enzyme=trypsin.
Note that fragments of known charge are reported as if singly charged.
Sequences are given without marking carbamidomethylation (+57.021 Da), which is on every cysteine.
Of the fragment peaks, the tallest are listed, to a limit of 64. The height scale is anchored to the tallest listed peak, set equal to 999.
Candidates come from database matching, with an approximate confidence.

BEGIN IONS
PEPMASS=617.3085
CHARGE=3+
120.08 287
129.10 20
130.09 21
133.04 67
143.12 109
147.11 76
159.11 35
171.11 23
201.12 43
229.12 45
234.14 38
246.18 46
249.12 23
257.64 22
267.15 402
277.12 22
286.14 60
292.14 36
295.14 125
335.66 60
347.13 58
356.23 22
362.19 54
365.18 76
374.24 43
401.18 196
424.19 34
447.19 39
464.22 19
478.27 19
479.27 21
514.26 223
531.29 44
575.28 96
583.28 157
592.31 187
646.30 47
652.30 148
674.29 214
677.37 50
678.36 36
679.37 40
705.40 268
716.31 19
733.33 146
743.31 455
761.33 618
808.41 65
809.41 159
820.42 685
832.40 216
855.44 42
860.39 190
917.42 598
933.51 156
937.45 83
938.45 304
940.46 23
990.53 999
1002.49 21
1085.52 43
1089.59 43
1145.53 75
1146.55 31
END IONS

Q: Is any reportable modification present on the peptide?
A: Yes, report dioxidation on W12.

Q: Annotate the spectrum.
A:
  147.11 y1+ +K
  246.18 y2+ +V
  374.24 y3+ +Q
  592.31 y4+ +W(+31.99)
  705.40 y5+ +L
  820.42 y6+ +D
  933.51 y7+ +L
  990.53 y8+ +G
  1089.59 y9+ +V
  401.18 b3+ +RDE
  514.26 b4+ +L
  257.64 b4++
  674.29 b5+ +C
  761.33 b6+ +S
  860.39 b7+ +V
  917.42 b8+ +G
  1145.53 b10+ +LD
  129.10 y1-H2O+
  130.09 y1-NH3+
  356.23 y3-H2O+
  249.12 b4-NH3++
  743.31 b6-H2O+
  646.30 a5+
  733.33 a6+
  832.40 a7+
  143.12 GL-CO internal
  171.11 GL internal
  201.12 LD-CO internal
  229.12 LD internal
  286.14 GLD internal
  347.13 W(+31.99)Q internal
  447.19 DLW(+31.99) internal
  133.04 imm. C(cam)

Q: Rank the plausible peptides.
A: RDELCSVGLDLW(+31.99)QVK
Conf.: 0.90

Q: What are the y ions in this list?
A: y1, y2, y3, y4, y5, y6, y7, y8 and y9.

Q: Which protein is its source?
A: Calreticulin (LOC113502294, A0A7E5WGW4, Trichoplusia ni), residues 308 to 322.

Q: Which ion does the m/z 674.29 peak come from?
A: m/z 674.29, ion b5+, the first 5 residues (RDELC), charge 1+.